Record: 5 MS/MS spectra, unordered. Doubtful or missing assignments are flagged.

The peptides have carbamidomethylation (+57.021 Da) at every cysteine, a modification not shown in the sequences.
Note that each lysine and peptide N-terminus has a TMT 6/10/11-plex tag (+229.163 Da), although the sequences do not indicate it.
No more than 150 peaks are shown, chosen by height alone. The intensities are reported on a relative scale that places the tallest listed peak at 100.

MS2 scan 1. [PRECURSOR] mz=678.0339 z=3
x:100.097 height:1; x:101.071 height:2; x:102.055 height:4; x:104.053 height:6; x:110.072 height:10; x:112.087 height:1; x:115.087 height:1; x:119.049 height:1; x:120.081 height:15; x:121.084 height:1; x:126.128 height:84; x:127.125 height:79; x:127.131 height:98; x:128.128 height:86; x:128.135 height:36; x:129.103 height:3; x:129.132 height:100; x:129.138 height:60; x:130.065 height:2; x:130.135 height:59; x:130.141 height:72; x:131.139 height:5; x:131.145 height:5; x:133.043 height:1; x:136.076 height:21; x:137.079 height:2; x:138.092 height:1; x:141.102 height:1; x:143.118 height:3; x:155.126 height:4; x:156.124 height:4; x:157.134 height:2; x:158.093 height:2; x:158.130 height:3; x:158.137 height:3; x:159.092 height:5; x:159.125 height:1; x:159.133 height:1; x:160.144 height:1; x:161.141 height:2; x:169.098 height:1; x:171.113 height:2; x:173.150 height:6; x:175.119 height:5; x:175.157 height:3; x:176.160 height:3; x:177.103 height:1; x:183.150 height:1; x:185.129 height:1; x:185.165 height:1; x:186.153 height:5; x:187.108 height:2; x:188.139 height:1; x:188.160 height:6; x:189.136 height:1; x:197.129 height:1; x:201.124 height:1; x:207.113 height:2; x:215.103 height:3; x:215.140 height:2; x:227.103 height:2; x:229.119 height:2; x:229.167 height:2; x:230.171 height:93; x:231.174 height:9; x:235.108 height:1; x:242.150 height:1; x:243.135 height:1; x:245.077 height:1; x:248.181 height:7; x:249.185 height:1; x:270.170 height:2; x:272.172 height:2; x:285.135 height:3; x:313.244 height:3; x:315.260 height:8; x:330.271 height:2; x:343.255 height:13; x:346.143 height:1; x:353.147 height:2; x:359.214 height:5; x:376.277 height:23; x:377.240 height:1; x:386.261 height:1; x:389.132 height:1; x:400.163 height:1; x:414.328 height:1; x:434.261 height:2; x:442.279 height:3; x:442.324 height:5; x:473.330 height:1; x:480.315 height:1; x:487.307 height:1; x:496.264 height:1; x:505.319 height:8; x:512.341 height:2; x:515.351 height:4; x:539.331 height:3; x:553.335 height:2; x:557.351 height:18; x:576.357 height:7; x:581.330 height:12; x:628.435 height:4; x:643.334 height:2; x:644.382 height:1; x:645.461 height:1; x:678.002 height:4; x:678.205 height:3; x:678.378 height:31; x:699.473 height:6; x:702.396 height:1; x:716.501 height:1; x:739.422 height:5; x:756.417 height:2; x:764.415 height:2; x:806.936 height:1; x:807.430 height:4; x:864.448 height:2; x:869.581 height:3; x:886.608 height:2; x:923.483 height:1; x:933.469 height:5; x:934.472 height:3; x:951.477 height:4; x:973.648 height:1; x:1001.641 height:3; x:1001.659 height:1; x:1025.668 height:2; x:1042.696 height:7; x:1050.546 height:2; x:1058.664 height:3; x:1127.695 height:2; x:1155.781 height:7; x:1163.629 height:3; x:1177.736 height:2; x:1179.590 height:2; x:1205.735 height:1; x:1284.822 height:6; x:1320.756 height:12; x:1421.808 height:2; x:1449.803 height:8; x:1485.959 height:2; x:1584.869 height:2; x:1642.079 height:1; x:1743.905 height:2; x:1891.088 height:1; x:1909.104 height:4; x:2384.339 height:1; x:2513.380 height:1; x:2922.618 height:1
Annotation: no assignments
Peptide: no reliable match
Measured neutral mass: 2031.080 Da

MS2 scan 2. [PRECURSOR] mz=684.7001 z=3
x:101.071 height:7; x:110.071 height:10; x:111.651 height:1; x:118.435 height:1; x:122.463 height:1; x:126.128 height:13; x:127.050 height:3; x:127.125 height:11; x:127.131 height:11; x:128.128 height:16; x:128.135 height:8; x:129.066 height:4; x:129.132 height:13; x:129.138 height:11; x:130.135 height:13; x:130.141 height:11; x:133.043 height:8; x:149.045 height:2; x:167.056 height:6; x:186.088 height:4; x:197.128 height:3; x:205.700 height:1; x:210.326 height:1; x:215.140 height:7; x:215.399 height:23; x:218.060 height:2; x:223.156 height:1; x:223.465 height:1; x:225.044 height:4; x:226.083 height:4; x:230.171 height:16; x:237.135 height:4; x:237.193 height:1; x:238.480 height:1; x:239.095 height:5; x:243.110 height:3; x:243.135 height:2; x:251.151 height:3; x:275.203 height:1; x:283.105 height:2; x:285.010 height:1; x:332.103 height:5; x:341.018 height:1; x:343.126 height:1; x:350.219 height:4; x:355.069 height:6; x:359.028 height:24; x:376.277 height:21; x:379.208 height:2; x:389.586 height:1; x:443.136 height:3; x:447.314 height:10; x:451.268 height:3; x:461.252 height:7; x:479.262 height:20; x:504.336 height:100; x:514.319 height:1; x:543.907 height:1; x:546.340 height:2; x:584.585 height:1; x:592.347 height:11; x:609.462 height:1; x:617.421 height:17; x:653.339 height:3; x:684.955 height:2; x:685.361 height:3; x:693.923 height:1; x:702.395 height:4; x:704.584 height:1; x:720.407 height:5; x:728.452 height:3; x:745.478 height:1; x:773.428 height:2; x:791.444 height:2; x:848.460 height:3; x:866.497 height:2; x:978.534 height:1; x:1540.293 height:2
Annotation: no assignments
Peptide: not identified
Measured neutral mass: 2051.078 Da

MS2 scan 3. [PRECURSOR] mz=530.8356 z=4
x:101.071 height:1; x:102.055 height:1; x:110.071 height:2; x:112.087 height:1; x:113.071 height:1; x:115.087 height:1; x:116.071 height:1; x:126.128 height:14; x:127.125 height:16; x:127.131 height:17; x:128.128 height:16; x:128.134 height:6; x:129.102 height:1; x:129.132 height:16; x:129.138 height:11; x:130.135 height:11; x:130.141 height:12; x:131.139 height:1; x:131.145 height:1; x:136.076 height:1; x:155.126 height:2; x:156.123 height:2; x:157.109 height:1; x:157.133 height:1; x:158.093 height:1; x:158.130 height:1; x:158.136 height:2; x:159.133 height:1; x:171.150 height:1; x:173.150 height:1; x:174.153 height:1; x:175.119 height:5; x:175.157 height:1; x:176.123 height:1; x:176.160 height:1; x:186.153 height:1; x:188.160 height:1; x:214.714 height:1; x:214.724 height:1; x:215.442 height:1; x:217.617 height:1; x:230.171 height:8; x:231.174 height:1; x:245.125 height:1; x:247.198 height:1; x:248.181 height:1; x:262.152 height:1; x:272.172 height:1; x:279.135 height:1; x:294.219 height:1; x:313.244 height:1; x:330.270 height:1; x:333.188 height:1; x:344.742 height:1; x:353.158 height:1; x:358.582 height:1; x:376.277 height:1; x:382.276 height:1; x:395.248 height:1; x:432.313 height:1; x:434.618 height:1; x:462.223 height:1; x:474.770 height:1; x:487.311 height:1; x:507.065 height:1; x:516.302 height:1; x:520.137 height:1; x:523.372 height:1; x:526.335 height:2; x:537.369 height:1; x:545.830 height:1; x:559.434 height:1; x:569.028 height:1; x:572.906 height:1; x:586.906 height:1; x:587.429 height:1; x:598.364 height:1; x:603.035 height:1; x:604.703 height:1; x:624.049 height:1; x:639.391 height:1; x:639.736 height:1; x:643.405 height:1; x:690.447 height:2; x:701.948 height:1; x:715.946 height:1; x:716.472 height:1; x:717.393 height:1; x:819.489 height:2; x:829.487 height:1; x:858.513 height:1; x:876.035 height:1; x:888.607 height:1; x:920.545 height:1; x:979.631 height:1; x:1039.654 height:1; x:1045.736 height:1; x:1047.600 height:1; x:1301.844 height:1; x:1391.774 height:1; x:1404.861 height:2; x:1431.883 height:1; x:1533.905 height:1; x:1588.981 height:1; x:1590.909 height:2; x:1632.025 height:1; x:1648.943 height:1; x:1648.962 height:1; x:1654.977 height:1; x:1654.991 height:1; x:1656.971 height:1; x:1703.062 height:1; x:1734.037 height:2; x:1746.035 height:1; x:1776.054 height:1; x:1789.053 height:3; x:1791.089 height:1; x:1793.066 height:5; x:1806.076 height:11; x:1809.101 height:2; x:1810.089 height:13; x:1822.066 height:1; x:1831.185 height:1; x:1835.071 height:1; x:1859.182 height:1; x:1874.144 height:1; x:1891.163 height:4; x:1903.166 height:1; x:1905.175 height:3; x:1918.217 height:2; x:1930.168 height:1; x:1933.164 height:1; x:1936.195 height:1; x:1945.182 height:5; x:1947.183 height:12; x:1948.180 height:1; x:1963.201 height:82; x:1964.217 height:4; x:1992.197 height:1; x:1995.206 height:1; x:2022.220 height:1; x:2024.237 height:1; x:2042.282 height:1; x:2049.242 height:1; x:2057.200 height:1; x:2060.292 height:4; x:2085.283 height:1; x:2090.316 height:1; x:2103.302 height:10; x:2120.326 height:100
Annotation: 175.119 y1; 262.152 y2; 716.472 y4; 537.369 y5^2+; 358.582 y5^3+; 1533.905 y9; 587.429 b1; 294.219 b1^2+; 1047.600 b5; 1404.861 b6; 1859.182 b8; 157.109 y1-18; 158.093 y1-17; 245.125 y2-17; 559.434 a1; 1831.185 a8; 526.335 precursor-18^4+; 2120.326 precursor; 110.071 imm(H); 112.087 imm(R-17); 230.171 cleaved tag; 126.128 tag reporter; 127.125 tag reporter; 127.131 tag reporter; 128.128 tag reporter; 128.134 tag reporter; 129.132 tag reporter; 129.138 tag reporter; 130.135 tag reporter; 130.141 tag reporter; 131.139 tag reporter; 131.145 tag reporter; 176.123 y1 isotope; 231.174 cleaved tag isotope
Peptide: KAHHDKKPSR
Confidence in the match: low, 60%
Measured neutral mass: 2119.313 Da

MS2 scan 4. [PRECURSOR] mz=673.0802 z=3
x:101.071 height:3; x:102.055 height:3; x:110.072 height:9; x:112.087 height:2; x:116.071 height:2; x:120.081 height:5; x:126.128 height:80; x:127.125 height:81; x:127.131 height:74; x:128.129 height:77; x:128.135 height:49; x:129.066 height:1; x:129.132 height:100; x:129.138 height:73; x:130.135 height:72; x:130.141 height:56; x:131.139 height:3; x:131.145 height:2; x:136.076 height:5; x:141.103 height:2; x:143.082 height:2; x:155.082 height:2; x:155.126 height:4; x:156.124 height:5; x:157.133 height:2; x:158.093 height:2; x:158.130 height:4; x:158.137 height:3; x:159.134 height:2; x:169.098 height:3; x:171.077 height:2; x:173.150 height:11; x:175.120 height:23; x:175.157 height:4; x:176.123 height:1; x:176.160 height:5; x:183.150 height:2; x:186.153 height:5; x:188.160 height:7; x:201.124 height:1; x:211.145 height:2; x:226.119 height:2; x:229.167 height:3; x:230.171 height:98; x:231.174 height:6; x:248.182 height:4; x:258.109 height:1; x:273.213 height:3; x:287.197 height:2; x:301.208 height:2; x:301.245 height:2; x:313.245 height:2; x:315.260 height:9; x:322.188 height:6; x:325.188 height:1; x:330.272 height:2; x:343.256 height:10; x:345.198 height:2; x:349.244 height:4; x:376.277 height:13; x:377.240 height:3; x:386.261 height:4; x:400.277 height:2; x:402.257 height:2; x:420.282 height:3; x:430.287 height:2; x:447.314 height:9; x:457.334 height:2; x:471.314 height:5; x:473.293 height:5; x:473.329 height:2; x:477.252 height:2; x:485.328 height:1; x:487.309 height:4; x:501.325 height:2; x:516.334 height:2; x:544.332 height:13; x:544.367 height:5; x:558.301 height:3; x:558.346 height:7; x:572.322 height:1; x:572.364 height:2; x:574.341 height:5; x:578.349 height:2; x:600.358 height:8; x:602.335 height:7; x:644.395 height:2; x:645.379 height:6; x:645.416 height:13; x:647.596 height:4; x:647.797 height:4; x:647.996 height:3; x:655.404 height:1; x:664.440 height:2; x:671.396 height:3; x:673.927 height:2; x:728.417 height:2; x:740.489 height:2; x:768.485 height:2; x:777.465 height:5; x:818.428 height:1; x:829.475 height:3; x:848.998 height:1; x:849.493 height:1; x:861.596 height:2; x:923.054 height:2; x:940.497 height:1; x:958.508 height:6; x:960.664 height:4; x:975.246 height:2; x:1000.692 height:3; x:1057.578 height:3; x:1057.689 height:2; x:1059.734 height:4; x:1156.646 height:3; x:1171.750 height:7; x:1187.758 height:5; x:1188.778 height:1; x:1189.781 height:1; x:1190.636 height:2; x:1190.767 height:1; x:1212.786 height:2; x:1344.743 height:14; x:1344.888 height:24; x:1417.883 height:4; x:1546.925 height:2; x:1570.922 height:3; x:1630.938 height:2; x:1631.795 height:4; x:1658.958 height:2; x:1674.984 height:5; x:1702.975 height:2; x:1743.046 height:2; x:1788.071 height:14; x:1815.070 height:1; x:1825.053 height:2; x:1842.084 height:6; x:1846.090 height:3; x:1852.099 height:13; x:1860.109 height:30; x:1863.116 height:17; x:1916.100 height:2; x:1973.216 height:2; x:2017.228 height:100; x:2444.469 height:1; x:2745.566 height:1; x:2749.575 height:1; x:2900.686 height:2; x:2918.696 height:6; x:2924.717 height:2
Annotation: no assignments
Peptide: unidentified
Measured neutral mass: 2016.219 Da

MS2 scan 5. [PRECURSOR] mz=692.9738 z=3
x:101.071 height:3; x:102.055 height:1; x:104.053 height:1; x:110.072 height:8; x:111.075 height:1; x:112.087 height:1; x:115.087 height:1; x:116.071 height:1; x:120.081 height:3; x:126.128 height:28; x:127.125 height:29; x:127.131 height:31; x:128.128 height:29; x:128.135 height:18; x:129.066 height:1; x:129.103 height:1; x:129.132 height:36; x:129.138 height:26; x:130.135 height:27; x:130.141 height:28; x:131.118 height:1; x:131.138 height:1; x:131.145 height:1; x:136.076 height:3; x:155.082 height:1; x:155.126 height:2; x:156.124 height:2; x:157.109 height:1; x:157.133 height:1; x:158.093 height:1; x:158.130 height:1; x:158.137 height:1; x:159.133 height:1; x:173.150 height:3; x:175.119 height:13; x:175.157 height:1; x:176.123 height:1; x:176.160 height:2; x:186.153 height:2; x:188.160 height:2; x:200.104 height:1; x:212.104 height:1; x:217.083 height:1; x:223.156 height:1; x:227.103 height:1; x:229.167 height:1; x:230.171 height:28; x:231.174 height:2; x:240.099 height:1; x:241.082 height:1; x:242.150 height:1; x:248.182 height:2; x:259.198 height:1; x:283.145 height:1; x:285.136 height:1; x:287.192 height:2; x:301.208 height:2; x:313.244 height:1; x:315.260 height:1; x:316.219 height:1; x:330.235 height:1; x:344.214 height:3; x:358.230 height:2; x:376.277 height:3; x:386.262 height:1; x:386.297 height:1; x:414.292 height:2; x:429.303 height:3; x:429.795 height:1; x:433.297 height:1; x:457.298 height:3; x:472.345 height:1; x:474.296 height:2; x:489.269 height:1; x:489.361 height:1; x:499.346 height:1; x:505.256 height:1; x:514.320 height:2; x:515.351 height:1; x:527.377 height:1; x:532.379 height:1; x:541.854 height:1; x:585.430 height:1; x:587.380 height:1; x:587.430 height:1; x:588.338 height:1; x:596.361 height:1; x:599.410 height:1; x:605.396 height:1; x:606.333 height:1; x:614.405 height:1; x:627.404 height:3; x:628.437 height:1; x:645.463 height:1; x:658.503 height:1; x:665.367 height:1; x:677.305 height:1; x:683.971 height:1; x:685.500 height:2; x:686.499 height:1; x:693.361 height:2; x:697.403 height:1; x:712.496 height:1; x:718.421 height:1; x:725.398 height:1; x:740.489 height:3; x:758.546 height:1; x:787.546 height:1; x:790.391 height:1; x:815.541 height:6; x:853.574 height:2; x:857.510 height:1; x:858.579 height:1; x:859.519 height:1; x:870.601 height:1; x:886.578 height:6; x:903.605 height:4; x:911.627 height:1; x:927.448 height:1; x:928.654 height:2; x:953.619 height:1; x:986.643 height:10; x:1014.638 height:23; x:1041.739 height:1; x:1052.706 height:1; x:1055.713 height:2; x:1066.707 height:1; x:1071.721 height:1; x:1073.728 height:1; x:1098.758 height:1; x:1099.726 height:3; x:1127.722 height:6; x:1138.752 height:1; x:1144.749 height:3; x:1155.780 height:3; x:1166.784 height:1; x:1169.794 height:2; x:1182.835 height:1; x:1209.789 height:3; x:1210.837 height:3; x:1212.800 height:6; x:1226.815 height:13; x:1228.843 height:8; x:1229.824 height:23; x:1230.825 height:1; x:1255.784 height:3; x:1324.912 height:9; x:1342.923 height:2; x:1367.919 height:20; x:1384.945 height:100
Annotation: no assignments
Peptide: no confident match
Measured neutral mass: 2075.900 Da

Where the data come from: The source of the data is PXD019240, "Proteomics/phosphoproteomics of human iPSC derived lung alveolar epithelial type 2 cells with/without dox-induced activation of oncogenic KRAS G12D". The biological source of the sample is Homo sapiens. Cleavage enzyme: trypsin. The peptides were measured on Q Exactive HF-X. The software merged each recognised isotope cluster into one peak at charge 1.